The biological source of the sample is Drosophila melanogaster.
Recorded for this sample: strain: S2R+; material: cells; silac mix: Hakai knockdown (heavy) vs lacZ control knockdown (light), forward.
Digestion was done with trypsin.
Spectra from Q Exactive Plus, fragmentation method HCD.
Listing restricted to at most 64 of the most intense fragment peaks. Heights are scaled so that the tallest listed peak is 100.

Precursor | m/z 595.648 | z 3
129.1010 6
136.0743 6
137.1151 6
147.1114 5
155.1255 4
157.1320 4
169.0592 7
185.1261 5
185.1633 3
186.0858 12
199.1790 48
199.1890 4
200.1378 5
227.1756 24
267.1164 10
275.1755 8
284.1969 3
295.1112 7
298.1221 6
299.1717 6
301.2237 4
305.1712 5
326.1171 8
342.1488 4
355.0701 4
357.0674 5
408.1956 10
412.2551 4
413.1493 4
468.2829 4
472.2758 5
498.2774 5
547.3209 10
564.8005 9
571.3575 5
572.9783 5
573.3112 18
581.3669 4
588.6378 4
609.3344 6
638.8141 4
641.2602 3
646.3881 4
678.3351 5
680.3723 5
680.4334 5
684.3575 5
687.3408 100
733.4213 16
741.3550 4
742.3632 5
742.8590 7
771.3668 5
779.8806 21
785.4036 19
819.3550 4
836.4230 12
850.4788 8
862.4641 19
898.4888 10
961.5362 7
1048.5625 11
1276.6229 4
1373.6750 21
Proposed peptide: ILGQPC(+125.05)SVESVTNGKK
Confidence: very high
Mods: N-ethylmaleimide on C6; Chemical formula: C76H129N21O26S; Calculated mass: 1783.9138 Da; Share of listed intensity explained: 63%; Cleavages seen: 12 of 15; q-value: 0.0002; Protein match: Inositol-3-phosphate synthase (Inos, O97477); Location: 530-545
Annotated peaks:
129.1010	y(1)-18
147.1114	y(1)
186.0858	internal-GQ
199.1790	a(2)
227.1756	b(2)
284.1969	b(3)
298.1221	internal-PC(+125.05)-28
299.1717	internal-LGQ
326.1171	internal-PC(+125.05)
412.2551	b(4)
413.1493	internal-PC(+125.05)S
547.3209	y(5)
638.8141	y(11)^2+
641.2602	internal-PC(+125.05)SVE
646.3881	y(6)
678.3351	y(12)-18^2+
687.3408	y(12)^2+
733.4213	y(7)
742.3632	y(13)-18^2+
742.8590	y(13)-17^2+
771.3668	y(14)-17^2+
779.8806	y(14)^2+
836.4230	y(15)^2+
862.4641	y(8)
961.5362	y(9)
1048.5625	y(10)
1276.6229	y(11)
1373.6750	y(12)